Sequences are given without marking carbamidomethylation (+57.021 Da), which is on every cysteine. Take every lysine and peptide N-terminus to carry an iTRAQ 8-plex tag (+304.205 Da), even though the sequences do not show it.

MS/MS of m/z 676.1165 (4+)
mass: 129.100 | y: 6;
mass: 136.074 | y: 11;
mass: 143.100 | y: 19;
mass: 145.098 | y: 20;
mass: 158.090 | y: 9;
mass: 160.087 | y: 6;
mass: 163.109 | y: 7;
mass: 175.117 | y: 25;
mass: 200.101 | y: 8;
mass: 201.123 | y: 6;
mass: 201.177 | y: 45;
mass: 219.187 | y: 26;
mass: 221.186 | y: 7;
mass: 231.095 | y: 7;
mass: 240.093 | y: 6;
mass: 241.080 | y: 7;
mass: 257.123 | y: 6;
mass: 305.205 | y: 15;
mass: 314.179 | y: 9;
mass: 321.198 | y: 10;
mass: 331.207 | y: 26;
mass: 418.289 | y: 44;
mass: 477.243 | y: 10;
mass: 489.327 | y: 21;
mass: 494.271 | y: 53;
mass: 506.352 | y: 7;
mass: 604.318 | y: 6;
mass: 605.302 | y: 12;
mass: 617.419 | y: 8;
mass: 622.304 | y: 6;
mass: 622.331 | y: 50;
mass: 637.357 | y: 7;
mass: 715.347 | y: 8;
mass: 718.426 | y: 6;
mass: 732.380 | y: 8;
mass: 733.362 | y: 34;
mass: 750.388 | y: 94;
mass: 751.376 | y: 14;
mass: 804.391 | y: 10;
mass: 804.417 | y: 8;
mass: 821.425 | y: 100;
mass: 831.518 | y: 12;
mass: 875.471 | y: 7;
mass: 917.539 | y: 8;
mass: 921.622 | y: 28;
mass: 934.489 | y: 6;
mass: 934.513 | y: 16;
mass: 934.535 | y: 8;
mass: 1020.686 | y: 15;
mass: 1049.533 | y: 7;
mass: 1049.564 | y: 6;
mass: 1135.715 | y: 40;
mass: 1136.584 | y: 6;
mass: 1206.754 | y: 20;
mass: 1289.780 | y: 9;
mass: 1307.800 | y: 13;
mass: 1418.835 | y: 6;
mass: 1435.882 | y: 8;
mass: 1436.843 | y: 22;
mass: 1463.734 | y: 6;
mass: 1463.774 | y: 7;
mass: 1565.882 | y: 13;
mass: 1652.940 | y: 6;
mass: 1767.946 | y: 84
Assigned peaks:
- 136.074: Imm-Y
- 158.090: y1-NH3
- 175.117: y1
- 200.101: int AQ
- 231.095: int TE
- 257.123: int QQ
- 314.179: y3-NH3
- 331.207: y3
- 418.289: b1
- 477.243: y4-NH3
- 489.327: b2
- 494.271: y4
- 605.302: y5-NH3
- 622.331: y5
- 733.362: y6-NH3
- 750.388: y6
- 804.391: y7-NH3
- 821.425: y7
- 875.471: b11-H2O++
- 921.622: b3
- 934.513: y8
- 1020.686: b4
- 1049.533: y9
- 1135.715: b5
- 1136.584: y10
- 1206.754: b6
- 1289.780: b7-H2O
- 1307.800: b7
- 1418.835: b8-H2O
- 1436.843: b8
- 1565.882: b9
- 1652.940: b10
- 1767.946: b11
First choice: LAKVDATEESDLAQQYGVR 99%
Modifications: only the fixed ones
Elemental formula: C103[13C]14H193N31[15N]2O39
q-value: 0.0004
Protein match: Protein disulfide-isomerase (P4hb, P09103)

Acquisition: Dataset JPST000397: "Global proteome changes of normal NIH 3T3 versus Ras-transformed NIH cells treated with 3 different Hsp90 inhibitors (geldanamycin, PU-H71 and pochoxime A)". Taxon: Mus musculus. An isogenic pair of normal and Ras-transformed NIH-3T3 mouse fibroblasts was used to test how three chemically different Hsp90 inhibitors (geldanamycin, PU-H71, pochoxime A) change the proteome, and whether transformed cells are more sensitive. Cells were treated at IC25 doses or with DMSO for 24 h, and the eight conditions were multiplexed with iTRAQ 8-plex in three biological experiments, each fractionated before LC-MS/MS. Recorded for this sample: material: cultured fibroblast cells; time: 24 h treatment; medium: DMEM with 10% fetal bovine serum; mixed in run: normal NIH-3T3 and Ras-transformed NIH-3T3 cells treated with vehicle (DMSO), geldanamycin, PU-H71 or pochoxime A. The protease used was trypsin. The data come from TripleTOF 5600.